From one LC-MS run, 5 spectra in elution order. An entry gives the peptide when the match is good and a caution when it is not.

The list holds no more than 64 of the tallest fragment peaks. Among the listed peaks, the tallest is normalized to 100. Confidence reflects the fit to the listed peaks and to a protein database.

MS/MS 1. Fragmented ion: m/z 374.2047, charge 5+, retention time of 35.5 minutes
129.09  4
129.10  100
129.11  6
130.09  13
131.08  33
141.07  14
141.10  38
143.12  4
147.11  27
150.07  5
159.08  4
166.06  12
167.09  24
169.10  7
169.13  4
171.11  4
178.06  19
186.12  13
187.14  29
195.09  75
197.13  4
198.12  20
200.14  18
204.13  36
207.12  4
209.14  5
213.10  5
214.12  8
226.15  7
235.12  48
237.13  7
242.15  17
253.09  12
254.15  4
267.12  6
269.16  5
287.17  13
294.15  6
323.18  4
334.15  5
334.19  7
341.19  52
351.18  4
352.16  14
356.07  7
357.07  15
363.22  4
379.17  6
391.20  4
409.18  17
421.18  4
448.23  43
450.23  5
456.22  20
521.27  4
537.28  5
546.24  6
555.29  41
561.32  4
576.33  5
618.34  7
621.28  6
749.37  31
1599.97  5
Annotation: 147.11 y1 +K, 204.13 y2 +G, 341.19 y3 +H, 456.22 y4 +D, 555.29 y5 +V, 749.37 y7 +GH, 159.08 b1 +[Carbamidomethyl]-T, 287.17 b2 +K, 129.10 y1-H2O, 130.09 y1-NH3, 186.12 y2-H2O, 323.18 y3-H2O, 537.28 y5-H2O, 269.16 b2-H2O, 131.08 a1, 294.15 int GHV, 334.19 int PHV, 351.18 int HVN, 352.16 int HVD, 409.18 int GHVD, 448.23 int PHVN, 561.32 int PHVNI, 618.34 int PHVNIG
Leading candidate: [Carbamidomethyl]-TKPHVNIGTIGHVDHGK, probability 85%
Measured neutral mass: 1865.987 Da

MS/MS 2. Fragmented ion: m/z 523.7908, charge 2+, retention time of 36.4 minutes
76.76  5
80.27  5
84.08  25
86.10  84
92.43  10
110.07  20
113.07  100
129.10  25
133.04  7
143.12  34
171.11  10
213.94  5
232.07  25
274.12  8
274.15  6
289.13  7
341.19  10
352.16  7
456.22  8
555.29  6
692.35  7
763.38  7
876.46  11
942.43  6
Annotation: 341.19 y3 +HGK, 456.22 y4 +D, 692.35 y6 +HV, 763.38 y7 +A, 876.46 y8 +I, 171.11 b2 +AV, 129.10 y1-H2O, 143.12 a2, 84.08 imm(K-NH3), 86.10 imm(L/I), 110.07 imm(H)
Leading candidate: AVIAHVDHGK, probability 98%
Measured neutral mass: 1045.567 Da; Cleavage: one end was not made by the enzyme

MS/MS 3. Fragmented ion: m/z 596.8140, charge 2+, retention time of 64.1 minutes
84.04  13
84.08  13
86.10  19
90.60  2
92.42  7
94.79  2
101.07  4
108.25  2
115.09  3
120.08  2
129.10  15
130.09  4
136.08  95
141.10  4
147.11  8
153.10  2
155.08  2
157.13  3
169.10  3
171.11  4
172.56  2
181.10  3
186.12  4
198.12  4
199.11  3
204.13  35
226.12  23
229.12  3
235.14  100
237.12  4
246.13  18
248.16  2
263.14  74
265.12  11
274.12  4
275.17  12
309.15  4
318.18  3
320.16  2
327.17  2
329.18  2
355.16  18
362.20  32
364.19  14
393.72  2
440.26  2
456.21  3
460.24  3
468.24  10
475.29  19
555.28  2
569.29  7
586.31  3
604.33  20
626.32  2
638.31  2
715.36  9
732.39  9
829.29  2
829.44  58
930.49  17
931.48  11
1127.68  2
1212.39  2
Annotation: no assignments
Leading candidate: no confident match
Measured neutral mass: 1191.613 Da

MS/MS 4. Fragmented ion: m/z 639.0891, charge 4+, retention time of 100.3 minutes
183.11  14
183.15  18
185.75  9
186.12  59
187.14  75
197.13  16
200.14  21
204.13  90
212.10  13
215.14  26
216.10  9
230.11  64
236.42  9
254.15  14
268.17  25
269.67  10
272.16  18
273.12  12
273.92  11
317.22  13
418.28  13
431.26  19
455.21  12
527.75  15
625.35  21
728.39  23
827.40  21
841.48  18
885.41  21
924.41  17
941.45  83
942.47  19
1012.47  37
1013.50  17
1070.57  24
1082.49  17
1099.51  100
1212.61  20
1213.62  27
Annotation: 204.13 y2 +GK, 317.22 y3 +I, 431.26 y4 +N, 625.35 y5 +H[Carbamidomethyl], 827.40 y7 +SD, 941.45 y8 +N, 1012.47 y9 +A, 1099.51 y10 +S, 1212.61 y11 +I, 728.39 b7, 841.48 b8 +I, 1070.57 b10 +TQ, 186.12 y2-H2O, 924.41 y8-NH3, 1082.49 y10-NH3, 268.17 b3-NH3, 187.14 int IT-CO, 197.13 int IT-H2O, 212.10 int TQ-H2O, 215.14 int IT, 230.11 int TQ, 254.15 int VAT-H2O, 272.16 int VAT, 1213.62 y11 iso1
Leading candidate: KVGGKEEITQVATISANSDH[Carbamidomethyl]NIGK, probability 70%
Measured neutral mass: 2552.327 Da

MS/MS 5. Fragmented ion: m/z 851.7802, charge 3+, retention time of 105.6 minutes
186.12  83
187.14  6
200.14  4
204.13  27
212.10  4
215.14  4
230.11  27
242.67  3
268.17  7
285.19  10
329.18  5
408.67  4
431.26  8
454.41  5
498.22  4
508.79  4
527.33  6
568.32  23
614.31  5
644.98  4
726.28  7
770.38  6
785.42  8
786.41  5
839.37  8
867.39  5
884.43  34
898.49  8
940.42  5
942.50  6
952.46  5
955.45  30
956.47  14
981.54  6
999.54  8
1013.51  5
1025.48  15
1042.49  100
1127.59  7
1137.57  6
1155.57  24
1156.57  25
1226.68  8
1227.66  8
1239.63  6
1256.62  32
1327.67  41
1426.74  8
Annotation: 204.13 y2 +GK, 431.26 y4 +NI, 568.32 y5 +H, 770.38 y7 +SD, 884.43 y8 +N, 955.45 y9 +A, 1042.49 y10 +S, 1155.57 y11 +I, 1256.62 y12 +T, 1327.67 y13 +A, 1426.74 y14 +V, 186.12 b1 +[Carbamidomethyl]-K, 285.19 b2 +V, 527.33 b5 +GGK, 785.42 b7 +EE, 898.49 b8 +I, 999.54 b9 +T, 1127.59 b10 +Q, 1226.68 b11 +V, 867.39 y8-NH3, 1025.48 y10-NH3, 1137.57 y11-H2O, 268.17 b2-NH3, 981.54 b9-H2O, 187.14 int IT-CO, 212.10 int TQ-H2O, 215.14 int IT, 230.11 int TQ, 329.18 int TQV, 1156.57 y11 iso1
Leading candidate: [Carbamidomethyl]-KVGGKEEITQVATISANSDHNIGK, probability 85%
Measured neutral mass: 2552.319 Da

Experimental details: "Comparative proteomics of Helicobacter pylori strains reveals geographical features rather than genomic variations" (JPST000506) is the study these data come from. Conditions of this sample: organism: Helicobacter pylori. Proteins were cut into peptides with trypsin.